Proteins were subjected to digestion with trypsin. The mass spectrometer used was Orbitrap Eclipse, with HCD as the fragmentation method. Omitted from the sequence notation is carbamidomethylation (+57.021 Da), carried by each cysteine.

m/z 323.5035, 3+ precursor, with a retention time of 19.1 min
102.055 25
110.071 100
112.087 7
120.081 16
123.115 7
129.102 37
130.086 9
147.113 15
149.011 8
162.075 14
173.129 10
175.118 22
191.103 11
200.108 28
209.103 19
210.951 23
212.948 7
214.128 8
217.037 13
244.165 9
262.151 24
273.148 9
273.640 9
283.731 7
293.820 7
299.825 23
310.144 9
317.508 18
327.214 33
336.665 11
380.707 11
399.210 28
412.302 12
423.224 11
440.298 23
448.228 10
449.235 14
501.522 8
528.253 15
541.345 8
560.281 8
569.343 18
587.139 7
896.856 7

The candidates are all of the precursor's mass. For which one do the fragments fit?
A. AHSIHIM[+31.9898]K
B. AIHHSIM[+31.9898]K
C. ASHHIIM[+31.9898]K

A, AHSIHIM[+31.9898]K.

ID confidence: 0.90
Peak annotations: 147.113 -> y1, 310.144 -> y2, 423.224 -> y3, 560.281 -> y4, 380.707 -> y6++, 449.235 -> y7++, 299.825 -> y7+++, 209.103 -> b2, 273.640 -> b5++, 129.102 -> y1-H2O, 130.086 -> y1-NH3, 110.071 -> imm H